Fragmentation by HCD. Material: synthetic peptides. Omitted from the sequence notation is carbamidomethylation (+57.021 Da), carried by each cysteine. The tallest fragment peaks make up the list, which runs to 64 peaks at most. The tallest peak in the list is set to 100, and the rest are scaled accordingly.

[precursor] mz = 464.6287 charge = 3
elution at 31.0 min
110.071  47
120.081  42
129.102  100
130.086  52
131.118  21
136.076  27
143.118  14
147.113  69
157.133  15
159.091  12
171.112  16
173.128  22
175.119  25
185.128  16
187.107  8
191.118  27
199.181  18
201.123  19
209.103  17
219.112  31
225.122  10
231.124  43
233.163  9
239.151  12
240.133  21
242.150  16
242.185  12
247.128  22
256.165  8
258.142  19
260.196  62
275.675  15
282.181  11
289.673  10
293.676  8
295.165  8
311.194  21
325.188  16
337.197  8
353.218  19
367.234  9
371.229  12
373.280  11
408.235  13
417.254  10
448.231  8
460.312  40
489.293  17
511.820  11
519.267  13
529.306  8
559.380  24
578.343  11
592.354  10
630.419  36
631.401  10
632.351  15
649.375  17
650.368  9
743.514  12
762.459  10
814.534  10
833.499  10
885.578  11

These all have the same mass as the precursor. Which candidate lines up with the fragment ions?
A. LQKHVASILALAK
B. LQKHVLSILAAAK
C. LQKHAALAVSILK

Option C: LQKHAALAVSILK. The b and y ions that match come to 4 for A, 4 for B and 17 for C.

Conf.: 99%
Peak identities:
y1 +K 147.113
y2 +L 260.196
y3 +I 373.280
y4 +S 460.312
y5 +V 559.380
y6 +A 630.419
y8 +AL 814.534
y9 +A 885.578
y10++ +H 511.820
b2 +LQ 242.150
b5 +KHA 578.343
b5++ 289.673
b6 +A 649.375
b6++ 325.188
b7 +L 762.459
b8 +A 833.499
b8++ 417.254
y1-H2O 129.102
y1-NH3 130.086
y2-H2O 242.185
b2-NH3 225.122
b3-NH3 353.218
b4-H2O 489.293
b6-NH3 632.351
internal AV-CO 143.118
internal AL-CO 157.133
internal AV 171.112
internal SI-CO 173.128
internal AL 185.128
internal VS 187.107
internal SI 201.123
internal HA 209.103
internal AVS-H2O 240.133
internal AAL 256.165
internal AVS 258.142
internal KHA 337.197
internal LAVS 371.229
internal KHAA 408.235
immonium H 110.071